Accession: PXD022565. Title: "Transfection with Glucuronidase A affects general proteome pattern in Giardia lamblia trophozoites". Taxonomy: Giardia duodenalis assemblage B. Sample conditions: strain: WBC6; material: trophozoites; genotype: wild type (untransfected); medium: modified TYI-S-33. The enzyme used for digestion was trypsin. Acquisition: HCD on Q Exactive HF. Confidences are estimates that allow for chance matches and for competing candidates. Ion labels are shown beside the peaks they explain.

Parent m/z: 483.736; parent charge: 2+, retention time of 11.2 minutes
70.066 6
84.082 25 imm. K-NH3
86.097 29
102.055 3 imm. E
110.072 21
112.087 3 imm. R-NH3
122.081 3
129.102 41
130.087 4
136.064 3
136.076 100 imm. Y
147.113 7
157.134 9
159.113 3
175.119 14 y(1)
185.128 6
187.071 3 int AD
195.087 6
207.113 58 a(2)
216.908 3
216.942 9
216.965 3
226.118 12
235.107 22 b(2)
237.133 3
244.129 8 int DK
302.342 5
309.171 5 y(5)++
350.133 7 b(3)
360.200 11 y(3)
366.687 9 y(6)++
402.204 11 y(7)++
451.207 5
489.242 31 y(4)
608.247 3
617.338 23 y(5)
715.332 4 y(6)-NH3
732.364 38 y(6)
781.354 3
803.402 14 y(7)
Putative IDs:
* YADKENAR - 99%
Calculated monoisotopic mass: 965.4567 Da | Explained intensity: 68% | Backbone bonds with an ion: 6 of 7 | Protein match: Alpha-11 giardin (QR46_2509, A0A132NUX2) | Location: 210-217